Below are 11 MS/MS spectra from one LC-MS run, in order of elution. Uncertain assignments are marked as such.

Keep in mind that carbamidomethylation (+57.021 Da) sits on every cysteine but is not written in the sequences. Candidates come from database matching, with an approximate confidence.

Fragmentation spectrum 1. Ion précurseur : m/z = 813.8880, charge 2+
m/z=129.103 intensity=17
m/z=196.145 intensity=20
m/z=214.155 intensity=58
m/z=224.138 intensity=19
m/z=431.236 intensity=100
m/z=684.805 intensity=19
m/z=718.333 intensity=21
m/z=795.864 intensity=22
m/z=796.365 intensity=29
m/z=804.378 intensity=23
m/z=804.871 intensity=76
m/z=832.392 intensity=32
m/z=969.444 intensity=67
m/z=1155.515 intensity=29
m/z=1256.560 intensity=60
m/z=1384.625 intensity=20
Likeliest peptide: QIQTGEHNTADANAR selected as M+1 - fairly confident, 90%
Modifications: none
Formula: C64H104N24O26
Cleavages seen: 6 of 14
Stretches of unproven order: Q1-I2, G5-E6, N8-D11, A12-R15
Ion assignments: y(4) 431.24, y(8) 832.39, y(9) 969.44, y(11) 1155.52, y(12) 1256.56, y(13) 1384.63, b(2)-H2O 224.14, a(2) 214.16, parent-H2O 2+ 804.38, parent-NH3 2+ 804.87

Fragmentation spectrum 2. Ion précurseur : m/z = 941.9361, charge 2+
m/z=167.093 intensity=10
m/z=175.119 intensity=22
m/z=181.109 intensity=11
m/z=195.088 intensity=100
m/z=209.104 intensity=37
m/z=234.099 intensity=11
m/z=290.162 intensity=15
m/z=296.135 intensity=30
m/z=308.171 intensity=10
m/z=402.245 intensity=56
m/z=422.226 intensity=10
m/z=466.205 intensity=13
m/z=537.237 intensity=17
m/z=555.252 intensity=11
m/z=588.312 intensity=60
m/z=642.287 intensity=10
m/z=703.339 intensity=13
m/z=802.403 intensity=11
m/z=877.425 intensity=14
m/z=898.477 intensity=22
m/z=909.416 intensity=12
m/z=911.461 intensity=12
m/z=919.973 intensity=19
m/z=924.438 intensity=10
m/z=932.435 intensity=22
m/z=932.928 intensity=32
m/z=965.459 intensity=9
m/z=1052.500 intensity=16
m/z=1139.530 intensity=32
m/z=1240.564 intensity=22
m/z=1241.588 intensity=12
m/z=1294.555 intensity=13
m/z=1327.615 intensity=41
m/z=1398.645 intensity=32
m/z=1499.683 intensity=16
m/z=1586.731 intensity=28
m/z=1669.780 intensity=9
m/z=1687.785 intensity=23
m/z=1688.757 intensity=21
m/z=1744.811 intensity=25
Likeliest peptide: HGTSTASTSSYVDADNLR selected as M+1 - confident, 99%
Modifications: none
Formula: C76H120N24O32
Cleavages seen: 15 of 17
Stretches of unproven order: A14-D15, N16-L17
Ion assignments: y(1) 175.12, y(3) 402.25, y(5) 588.31, y(6) 703.34, y(7) 802.40, y(8) 965.46, y(9) 1052.50, y(10) 1139.53, y(11) 1240.56, y(12) 1327.62, y(13) 1398.65, y(14) 1499.68, y(15) 1586.73, y(16) 1687.79, y(17) 1744.81, b(2) 195.09, b(3) 296.14, b(6) 555.25, b(7) 642.29, b(13) 1294.56, y(16)-H2O 1669.78, b(5)-H2O 466.21, b(6)-H2O 537.24, a(2) 167.09, parent-H2O 2+ 932.44, parent-NH3 2+ 932.93

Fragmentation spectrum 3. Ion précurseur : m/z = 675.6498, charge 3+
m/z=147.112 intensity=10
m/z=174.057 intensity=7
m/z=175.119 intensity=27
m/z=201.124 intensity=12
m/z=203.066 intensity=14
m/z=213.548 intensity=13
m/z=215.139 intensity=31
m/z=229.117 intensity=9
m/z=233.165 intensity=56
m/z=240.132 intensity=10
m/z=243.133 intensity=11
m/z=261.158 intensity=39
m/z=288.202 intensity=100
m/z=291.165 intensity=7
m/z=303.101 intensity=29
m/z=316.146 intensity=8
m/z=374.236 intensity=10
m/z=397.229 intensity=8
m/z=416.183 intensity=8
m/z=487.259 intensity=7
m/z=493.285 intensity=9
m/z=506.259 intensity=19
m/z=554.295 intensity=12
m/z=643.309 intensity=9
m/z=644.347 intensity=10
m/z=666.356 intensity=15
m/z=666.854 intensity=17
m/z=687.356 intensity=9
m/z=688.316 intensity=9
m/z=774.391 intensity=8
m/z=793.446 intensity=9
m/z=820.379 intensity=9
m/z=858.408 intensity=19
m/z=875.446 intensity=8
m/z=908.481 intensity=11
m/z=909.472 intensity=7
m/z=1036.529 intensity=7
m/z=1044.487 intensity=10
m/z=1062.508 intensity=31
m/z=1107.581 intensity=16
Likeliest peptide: SDIEKDIM[Oxidation]SDTSGHFK[Carbamyl]R - fairly confident, 85%; else something unlisted - doubtful, 15%
Modifications: oxidation on M8 and carbamylation on K16
Formula: C83H133N25O32S
Mass error: +0.3 ppm
Cleavages seen: 8 of 16
Stretches of unproven order: S1-D2, E4-D6, I7-D10, G13-H14, F15-K16
Ion assignments: y(1) 175.12, y(3) 493.29, y(5) 687.36, y(6) 774.39, y(7) 875.45, b(2) 203.07, b(3) 316.15, b(6) 688.32, y(7)-NH3 858.41

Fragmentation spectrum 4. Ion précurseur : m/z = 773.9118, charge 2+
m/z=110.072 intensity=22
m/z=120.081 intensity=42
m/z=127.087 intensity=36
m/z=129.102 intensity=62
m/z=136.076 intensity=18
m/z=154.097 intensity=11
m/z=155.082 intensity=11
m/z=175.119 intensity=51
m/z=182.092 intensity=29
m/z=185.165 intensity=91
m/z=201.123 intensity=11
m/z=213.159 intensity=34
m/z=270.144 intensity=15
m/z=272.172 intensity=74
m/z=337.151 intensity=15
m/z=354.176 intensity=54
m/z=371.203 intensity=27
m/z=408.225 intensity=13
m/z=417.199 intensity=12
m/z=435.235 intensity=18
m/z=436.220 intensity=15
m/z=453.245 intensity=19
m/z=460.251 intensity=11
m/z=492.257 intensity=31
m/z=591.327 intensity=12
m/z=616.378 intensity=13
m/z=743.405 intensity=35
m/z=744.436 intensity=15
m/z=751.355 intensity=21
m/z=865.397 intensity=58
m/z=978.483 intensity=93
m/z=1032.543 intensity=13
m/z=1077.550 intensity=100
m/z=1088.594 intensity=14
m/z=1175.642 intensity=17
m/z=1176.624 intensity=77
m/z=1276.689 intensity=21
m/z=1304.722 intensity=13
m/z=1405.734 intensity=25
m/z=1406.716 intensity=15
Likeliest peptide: QAK[Carbamyl]VVLNCVGPYR - fairly confident, 85%; else something unlisted - doubtful, 15%
Modifications: carbamylation on K3
Formula: C67H111N21O19S
Mass error: +0.3 ppm
Cleavages seen: 9 of 12
Stretches of unproven order: Q1-K3, P11-Y12
Ion assignments: y(1) 175.12, y(3) 435.24, y(4) 492.26, y(5) 591.33, y(6) 751.36, y(7) 865.40, y(8) 978.48, y(9) 1077.55, y(10) 1176.62, b(3) 371.20, b(2)-H2O 182.09, b(3)-NH3 354.18, b(4)-NH3 453.25, internal-GP-CO 127.09, internal-GP 155.08, internal-VL-CO 185.17, internal-VL 213.16, imm. Y 136.08

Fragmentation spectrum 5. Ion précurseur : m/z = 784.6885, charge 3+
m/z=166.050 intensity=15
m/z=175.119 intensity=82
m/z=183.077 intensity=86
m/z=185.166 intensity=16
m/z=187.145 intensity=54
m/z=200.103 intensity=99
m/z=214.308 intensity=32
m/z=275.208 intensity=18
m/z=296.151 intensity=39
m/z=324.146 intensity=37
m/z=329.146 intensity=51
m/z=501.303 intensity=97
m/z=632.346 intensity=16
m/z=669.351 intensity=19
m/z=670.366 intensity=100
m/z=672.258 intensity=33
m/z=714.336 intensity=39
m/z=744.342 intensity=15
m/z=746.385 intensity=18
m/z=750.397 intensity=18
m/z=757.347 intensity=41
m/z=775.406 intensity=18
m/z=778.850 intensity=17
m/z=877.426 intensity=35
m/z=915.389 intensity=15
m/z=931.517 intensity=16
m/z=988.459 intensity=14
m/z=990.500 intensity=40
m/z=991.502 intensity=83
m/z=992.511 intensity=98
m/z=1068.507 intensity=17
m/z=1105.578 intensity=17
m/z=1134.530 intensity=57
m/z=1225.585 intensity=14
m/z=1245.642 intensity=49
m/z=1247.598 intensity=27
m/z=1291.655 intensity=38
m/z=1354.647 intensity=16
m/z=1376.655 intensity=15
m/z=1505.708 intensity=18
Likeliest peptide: AQEVGMTEEEIEQMNMPEKK selected as M+1 - confident, 99%
Modifications: none
Formula: C96H159N25O37S3
Cleavages seen: 10 of 19
Stretches of unproven order: A1-Q2, V4-E8, E10-I11, E12-Q13, P17-E18
Ion assignments: y(2) 275.21, y(4) 501.30, y(5) 632.35, y(6) 746.39, y(7) 877.43, y(9) 1134.53, y(11) 1376.66, y(12) 1505.71, b(2) 200.10, b(3) 329.15, y(8)-NH3 988.46, y(12)-H2O 2+ 744.34, b(2)-NH3 183.08

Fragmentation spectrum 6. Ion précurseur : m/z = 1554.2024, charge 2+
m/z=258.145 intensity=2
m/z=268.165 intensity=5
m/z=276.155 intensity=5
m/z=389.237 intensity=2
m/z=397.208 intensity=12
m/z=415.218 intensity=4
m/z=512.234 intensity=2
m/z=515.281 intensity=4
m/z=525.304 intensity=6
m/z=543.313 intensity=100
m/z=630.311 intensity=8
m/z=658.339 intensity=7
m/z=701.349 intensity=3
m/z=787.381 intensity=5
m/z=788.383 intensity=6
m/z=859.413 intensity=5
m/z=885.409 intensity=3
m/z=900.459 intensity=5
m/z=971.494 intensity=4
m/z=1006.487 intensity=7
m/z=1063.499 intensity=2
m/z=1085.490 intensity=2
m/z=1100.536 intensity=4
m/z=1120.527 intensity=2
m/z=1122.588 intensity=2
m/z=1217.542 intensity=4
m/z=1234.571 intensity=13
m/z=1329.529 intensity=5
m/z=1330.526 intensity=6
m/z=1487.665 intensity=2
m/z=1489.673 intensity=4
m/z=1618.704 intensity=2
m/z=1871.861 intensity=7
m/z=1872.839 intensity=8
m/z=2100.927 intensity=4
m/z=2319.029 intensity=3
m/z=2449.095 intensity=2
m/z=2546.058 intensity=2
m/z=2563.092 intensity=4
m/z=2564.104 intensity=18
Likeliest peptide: KGESIDASAFGGNPSAEEEEEALEDPGLEK selected as M+2 - confident, 99%
Modifications: none
Formula: C130H201N33O55
Cleavages seen: 19 of 29
Stretches of unproven order: K1-I5, P14-A16, P26-G27, E29-K30
Ion assignments: y(2) 276.16, y(3) 389.24, y(5) 543.31, y(6) 658.34, y(7) 787.38, y(8) 900.46, y(9) 971.49, y(10) 1100.54, y(13) 1487.67, y(17) 1871.86, b(5) 515.28, b(6) 630.31, b(7) 701.35, b(8) 788.38, b(9) 859.41, b(10) 1006.49, b(11) 1063.50, b(12) 1120.53, b(13) 1234.57, b(16) 1489.67, b(17) 1618.70, b(23) 2319.03, b(25) 2563.09, y(2)-H2O 258.15, y(5)-H2O 525.30, b(13)-NH3 1217.54, b(25)-NH3 2546.06, internal-PGL 268.17, internal-PGLE 397.21, b(25) isotope 2564.10

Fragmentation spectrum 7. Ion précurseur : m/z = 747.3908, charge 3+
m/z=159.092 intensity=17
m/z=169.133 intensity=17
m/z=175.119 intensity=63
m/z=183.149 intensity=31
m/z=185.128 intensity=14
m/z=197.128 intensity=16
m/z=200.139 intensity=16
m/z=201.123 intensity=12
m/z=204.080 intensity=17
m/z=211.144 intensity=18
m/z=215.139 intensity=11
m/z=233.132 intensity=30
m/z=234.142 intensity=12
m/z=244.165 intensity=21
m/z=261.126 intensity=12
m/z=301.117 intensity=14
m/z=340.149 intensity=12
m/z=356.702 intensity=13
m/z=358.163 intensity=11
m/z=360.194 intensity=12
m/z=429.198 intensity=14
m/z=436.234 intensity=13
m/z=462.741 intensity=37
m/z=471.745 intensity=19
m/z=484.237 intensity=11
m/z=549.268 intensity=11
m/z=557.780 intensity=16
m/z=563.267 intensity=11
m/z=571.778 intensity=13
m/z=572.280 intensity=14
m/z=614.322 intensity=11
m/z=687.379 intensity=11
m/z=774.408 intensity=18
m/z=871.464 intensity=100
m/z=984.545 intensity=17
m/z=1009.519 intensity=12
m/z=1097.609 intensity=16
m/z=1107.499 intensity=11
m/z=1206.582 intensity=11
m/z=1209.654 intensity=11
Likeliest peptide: HYEKDLEN[Deamidated]ILIPSGLINDR - leaning, 65%; else HYEKDLENILIPSGLINDR selected as M+1 - doubtful, 25%
Either deamidation, or the instrument picked a heavier isotope.
Ion assignments under the best match: y(1) 175.12, y(6) 687.38, y(7) 774.41, y(8) 871.46, y(8) 2+ 436.23, y(9) 984.55, b(9) 2+ 572.28, b(9)-H2O 2+ 563.27, internal-DLE-H2O 340.15, internal-DLE 358.16

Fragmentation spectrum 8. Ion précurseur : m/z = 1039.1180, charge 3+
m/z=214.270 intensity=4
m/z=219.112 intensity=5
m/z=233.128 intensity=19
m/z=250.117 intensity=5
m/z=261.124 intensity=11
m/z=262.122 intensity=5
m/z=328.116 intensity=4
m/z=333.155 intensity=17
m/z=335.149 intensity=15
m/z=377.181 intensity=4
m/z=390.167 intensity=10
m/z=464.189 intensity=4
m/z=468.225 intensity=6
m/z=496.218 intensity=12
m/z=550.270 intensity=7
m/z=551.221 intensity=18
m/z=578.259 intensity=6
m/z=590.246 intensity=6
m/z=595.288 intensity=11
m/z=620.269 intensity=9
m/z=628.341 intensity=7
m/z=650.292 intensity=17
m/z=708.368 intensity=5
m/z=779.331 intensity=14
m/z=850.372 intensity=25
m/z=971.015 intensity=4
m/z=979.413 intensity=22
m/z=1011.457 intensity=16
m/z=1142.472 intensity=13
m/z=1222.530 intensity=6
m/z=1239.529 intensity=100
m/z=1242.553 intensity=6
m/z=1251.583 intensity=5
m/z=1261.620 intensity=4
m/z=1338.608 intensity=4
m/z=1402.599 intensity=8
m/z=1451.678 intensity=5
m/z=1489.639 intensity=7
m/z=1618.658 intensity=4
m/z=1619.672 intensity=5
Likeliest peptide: AFNYVIDNGGVDTEESYPYEAEVSECR selected as M+2 - fairly confident, 85%; else AFNYVIDN[Deamidated]GGVDTEESYPYEAEVSECR selected as M+1 - doubtful, 15%
Either deamidation, or the instrument picked a heavier isotope.
Modifications: only the fixed ones
Formula: C134H193N33O51S
Cleavages seen: 17 of 26
Stretches of unproven order: A1-F2, D7-E14, C26-R27
Ion assignments under the best match: y(2) 335.15, y(3) 464.19, y(4) 551.22, y(5) 650.29, y(6) 779.33, y(6) 2+ 390.17, y(7) 850.37, y(8) 979.41, y(9) 1142.47, y(10) 1239.53, y(10) 2+ 620.27, y(11) 1402.60, y(12) 1489.64, y(13) 1618.66, b(2) 219.11, b(3) 333.16, b(4) 496.22, b(5) 595.29, b(6) 708.37, b(5)-NH3 578.26, a(4) 468.23, internal-YP-CO 233.13, internal-YP 261.12, internal-NYV 377.18, internal-PYEAE 590.25, y(13) isotope 1619.67

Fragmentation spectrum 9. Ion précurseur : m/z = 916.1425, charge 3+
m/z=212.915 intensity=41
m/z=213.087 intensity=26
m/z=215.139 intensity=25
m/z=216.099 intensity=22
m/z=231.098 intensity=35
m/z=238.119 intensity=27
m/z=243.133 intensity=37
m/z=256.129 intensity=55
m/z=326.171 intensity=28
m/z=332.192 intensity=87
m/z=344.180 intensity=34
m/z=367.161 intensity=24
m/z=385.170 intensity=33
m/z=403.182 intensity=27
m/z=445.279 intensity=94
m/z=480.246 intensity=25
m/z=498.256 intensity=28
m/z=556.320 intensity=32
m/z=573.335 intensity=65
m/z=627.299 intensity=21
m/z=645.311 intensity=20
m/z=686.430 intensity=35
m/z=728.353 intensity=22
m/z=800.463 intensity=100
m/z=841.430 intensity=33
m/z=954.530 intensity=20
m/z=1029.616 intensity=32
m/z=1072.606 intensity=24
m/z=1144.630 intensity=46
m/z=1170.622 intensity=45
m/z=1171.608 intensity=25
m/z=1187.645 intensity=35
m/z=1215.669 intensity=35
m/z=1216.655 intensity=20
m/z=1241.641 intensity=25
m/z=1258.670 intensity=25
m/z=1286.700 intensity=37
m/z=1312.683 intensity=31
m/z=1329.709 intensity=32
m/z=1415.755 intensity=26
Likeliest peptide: ATTELETLTSQLEAADTK[Carbamyl]NIQLGQK - tentative, 40%; else something unlisted - tentative, 60%
Ion assignments: y(3) 332.19, y(4) 445.28, y(5) 573.34, y(6) 686.43, y(7) 800.46, y(9) 1072.61, y(10) 1187.65, y(11) 1258.67, y(12) 1329.71, b(4) 403.18, b(6) 645.31, y(5)-NH3 556.32, y(8)-NH3 954.53, y(10)-NH3 1170.62, y(11)-NH3 1241.64, y(12)-NH3 1312.68, b(3)-H2O 256.13, b(4)-H2O 385.17, b(5)-H2O 498.26, b(6)-H2O 627.30, b(7)-H2O 728.35, b(8)-H2O 841.43, internal-TE-H2O 213.09, internal-TL 215.14, internal-SQ 216.10, internal-TE 231.10, internal-EL 243.13, internal-TEL-H2O 326.17, internal-TEL 344.18

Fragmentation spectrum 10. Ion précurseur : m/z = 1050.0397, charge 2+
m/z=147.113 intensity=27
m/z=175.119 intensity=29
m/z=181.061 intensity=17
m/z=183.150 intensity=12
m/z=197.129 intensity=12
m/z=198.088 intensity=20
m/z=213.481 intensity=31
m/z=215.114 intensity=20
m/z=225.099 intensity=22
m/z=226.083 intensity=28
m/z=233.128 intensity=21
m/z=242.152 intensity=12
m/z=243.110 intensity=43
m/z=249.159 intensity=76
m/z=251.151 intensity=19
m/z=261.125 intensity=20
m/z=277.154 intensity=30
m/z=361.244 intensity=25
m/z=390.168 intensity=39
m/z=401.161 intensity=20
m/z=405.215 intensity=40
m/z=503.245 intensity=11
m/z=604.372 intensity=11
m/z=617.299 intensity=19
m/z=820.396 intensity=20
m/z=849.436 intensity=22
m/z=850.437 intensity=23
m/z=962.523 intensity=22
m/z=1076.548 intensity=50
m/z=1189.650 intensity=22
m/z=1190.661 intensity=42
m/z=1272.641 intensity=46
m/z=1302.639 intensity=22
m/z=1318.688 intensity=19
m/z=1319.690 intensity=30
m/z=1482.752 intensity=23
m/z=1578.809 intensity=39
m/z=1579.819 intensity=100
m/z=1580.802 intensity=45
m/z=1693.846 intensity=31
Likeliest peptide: YLQNPYEINLMDELTLK selected as M+2 - fairly confident, 90%; else YLQN[Deamidated]PYEINLMDELTLK selected as M+1 - doubtful, 5%
Either deamidation, or the instrument picked a heavier isotope.
Modifications: none
Formula: C95H149N21O30S
Cleavages seen: 9 of 16
Stretches of unproven order: Y1-L2, P5-Y6, I8-N9, M11-L14, T15-L16
Ion assignments under the best match: y(1) 147.11, y(3) 361.24, y(7) 849.44, y(8) 962.52, y(10) 1189.65, y(11) 1318.69, y(13) 1578.81, b(2) 277.15, b(3) 405.22, a(2) 249.16, internal-PYE 390.17, y(7) isotope 850.44, y(10) isotope 1190.66, y(11) isotope 1319.69, y(13) isotope 1579.82

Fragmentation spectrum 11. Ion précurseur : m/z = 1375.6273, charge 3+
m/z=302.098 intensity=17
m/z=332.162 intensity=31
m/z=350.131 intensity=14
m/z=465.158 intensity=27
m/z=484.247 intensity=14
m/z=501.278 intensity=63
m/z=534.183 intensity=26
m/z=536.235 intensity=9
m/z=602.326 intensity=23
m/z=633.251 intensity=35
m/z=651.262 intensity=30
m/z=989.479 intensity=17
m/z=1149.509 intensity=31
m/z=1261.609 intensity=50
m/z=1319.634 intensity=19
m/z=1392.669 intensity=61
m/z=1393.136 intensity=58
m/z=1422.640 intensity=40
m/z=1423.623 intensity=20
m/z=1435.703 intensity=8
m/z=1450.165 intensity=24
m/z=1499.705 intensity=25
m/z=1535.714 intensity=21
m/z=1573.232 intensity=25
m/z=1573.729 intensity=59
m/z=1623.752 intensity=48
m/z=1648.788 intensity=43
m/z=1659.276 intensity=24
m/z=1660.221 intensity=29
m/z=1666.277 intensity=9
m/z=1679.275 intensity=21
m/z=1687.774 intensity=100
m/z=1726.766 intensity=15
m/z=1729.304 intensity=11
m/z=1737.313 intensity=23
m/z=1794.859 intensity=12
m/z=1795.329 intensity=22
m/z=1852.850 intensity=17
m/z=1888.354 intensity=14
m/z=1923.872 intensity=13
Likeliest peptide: VSYADDVGATFVDFDTLLRDCDIICICCNLTPQTR selected as M+1 - confident, 99%
Modifications: only the fixed ones
Formula: C175H275N47O60S4
Cleavages seen: 18 of 34
Stretches of unproven order: V1-D5, F14-D15, T16-D20, C21-D22, C25-I26, C28-L30, P32-R35
Ion assignments: y(4) 501.28, y(5) 602.33, y(8) 989.48, y(9) 1149.51, y(11) 1422.64, y(12) 1535.71, y(13) 1648.79, y(15) 1923.87, y(20) 2+ 1261.61, y(22) 2+ 1392.67, y(23) 2+ 1450.17, y(24) 2+ 1499.71, y(25) 2+ 1573.23, y(26) 2+ 1623.75, y(27) 2+ 1659.28, y(28) 2+ 1687.77, y(29) 2+ 1737.31, y(30) 2+ 1794.86, b(5) 536.24, b(6) 651.26, y(4)-NH3 484.25, y(28)-NH3 2+ 1679.28, b(3)-H2O 332.16, b(6)-H2O 633.25, internal-ADD 302.10, internal-YADD 465.16, y(25) 2+ isotope 1573.73

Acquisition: Species: Dreissena polymorpha. Enzyme used for proteolysis: trypsin. Measured on Q Exactive.